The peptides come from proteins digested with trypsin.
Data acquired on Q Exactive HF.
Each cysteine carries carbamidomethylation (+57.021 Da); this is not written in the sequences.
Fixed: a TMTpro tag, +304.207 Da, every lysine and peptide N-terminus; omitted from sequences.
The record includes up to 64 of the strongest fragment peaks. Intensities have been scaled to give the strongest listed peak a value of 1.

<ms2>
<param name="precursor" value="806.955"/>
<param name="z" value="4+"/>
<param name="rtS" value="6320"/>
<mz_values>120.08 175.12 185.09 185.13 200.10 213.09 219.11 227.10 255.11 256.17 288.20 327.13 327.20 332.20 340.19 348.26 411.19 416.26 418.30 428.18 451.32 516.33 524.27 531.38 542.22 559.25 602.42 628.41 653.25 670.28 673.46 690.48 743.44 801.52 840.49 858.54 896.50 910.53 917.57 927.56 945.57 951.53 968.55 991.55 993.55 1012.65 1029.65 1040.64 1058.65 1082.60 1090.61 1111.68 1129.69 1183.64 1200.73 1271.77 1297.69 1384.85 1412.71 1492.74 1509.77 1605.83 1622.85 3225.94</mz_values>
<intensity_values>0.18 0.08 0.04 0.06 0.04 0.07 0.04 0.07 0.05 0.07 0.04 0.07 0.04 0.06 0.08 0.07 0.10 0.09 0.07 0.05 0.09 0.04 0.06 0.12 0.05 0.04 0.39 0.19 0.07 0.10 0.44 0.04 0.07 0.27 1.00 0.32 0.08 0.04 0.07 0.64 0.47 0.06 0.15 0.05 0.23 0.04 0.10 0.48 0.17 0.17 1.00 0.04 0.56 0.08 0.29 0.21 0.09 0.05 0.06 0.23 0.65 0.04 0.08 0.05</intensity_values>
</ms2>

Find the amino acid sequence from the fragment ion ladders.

Precursor record: m/z 806.955 | charge 4+ | neutral mass 3223.791 Da.

Starting from water plus a proton (19.018), the y series reads from the C-terminus:
y1 175.12: +156.10 = R
y2 288.20: +113.08 = L/I
y3 416.26: +128.06 = Q
y5 628.41: +212.15 = a gap (could be L/I + V, in either order)
y6 743.44: +115.03 = D
y7 840.49: +97.05 = P
y8 968.55: +128.06 = Q
y9 1082.60: +114.05 = N
y10 1183.64: +101.04 = T
y11 1297.69: +114.05 = N
y12 1412.71: +115.02 = D
y13 1509.77: +97.06 = P
y14 1622.85: +113.08 = L/I
From the end of the y ladder to the whole peptide (MH+): 1601.95 = a gap of unknown composition

b series from the N-terminal end, starting value H+ (1.007):
b1 418.30: +417.29 = L/I with the terminal +304.21
b2 531.38: +113.08 = L/I
b3 602.42: +71.04 = A
b4 673.46: +71.04 = A
b5 801.52: +128.06 = Q
b6 858.54: +57.02 = G
b7 945.57: +87.03 = S
b8 1058.65: +113.08 = L/I
b9 1129.69: +71.04 = A
b10 1200.73: +71.04 = A
b11 1271.77: +71.04 = A
b12 1384.85: +113.08 = L/I

Given the precursor mass, the b ion at 1384.85 and the y ion at 1622.85 break bonds that are 218.11 apart: a gap (could be A + F, in either order)

Partial sequence: LLAAQGSLAAAL[218.11]LPDNTNQPD[212.15]QLR. Leu and Ile weigh the same, so both are written L.

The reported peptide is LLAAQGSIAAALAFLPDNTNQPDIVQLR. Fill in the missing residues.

- AF: calculated 218.106, observed 218.11
- IV: calculated 212.152, observed 212.15
The peptide's calculated mass is 3223.789 Da.

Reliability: near certain
Assigned peaks: y7 840.49; y13 1509.77; b7-H2O 927.56; b9 1129.69; b8-H2O 1040.64; b7 945.57; b4 673.46; b3 602.42; b6 858.54; b10 1200.73; b5 801.52; y13-NH3 1492.74; b11 1271.77; y5 628.41; immonium F 120.08; b8 1058.65; y9 1082.60; y8 968.55; b2 531.38; int PDNTNQ 670.28; y3 416.26; y11 1297.69; y14 1622.85; y10 1183.64; y1 175.12; a7 917.57; int PD 213.09; int LAA 256.17; int PDN 327.13; y6 743.44; b1 418.30; int LAF 332.20; int LA 185.13; y12 1412.71; y8-NH3 951.53; int PDNTN 542.22; b12 1384.85; int PDNT 428.18; int AQ 200.10; int PD-CO 185.09; b9-H2O 1111.68; int AF 219.11; int IAAA 327.20; y14-NH3 1605.83; y2 288.20